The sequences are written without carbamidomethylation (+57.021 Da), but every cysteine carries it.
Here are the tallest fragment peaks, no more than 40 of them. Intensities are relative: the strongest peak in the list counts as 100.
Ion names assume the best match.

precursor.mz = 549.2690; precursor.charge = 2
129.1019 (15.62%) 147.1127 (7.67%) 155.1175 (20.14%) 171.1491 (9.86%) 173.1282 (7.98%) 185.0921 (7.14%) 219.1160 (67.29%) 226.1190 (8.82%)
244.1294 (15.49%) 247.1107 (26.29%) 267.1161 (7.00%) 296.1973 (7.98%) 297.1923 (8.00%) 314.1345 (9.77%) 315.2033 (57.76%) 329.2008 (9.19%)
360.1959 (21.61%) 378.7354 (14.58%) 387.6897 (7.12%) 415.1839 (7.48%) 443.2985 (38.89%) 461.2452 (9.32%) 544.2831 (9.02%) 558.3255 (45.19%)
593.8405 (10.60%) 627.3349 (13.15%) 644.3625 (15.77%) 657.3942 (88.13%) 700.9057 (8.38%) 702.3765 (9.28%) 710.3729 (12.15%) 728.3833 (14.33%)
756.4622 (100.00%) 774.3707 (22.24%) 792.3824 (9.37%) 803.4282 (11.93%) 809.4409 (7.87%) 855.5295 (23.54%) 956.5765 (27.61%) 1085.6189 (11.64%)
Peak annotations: 702.3765 -> y6; 803.4282 -> y7; 627.3349 -> y5-H2O; 267.1161 -> a2
Sequence: M[+15.9949]FTGIVEER, 90%
Calculated monoisotopic mass: 1096.5223 Da
Backbone bonds with an ion: 2 of 8
Source protein: Riboflavin synthase (ribE, P9WK35)
Position in protein: 1-9
Taxon: Mycobacterium tuberculosis
Neutral mass: 1096.523 Da
Residues whose order the peaks leave open: M1-F2, G4-R9
Probably co-isolated: M[+15.9949]VLTTETVVVDKPAK, 3+, precursor 549.64. Ions: 147.1127 -> y1; 247.1107 -> b2; 315.2033 -> y3; 360.1959 -> b3; 443.2985 -> y4; 461.2452 -> b4; 558.3255 -> y5; 657.3942 -> y6; 756.4622 -> y7; 792.3824 -> b7; 855.5295 -> y8; 956.5765 -> y9; 1085.6189 -> y10

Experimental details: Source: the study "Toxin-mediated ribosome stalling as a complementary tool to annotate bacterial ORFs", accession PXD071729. Taxon: Mycobacterium tuberculosis H37Rv. Proteins were subjected to digestion with trypsin. Instrument: Orbitrap Eclipse.